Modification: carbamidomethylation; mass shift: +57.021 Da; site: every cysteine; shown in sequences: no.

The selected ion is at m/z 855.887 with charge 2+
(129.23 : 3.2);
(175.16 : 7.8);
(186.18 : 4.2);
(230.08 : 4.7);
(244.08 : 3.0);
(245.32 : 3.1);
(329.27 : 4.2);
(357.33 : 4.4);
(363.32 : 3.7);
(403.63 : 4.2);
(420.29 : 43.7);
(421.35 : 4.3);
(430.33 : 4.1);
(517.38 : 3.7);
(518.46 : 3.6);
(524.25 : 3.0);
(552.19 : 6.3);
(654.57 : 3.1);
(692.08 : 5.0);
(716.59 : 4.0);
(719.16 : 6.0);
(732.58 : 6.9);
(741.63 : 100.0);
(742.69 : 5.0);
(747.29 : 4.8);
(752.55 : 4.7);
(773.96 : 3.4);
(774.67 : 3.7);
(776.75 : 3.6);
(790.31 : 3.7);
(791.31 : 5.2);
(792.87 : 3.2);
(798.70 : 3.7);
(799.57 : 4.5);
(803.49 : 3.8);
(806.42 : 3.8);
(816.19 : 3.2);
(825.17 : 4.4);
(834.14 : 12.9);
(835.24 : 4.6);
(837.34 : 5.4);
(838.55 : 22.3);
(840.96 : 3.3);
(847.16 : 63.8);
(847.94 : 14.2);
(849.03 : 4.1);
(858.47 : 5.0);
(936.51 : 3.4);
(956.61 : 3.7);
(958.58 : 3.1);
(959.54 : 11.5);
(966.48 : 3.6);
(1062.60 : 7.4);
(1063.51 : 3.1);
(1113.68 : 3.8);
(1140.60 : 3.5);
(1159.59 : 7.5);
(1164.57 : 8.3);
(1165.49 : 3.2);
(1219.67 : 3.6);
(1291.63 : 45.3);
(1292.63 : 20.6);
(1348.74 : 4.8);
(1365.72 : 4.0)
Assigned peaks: -
Ranked matches: unassigned
Measured neutral mass: 1709.759 Da

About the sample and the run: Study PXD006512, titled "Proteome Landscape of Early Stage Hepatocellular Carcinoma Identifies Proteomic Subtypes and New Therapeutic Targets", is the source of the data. Origin (species): Homo sapiens. The protease used was trypsin. Acquisition: HCD on Orbitrap Fusion. Expect fragment mass errors of up to 0.5 m/z.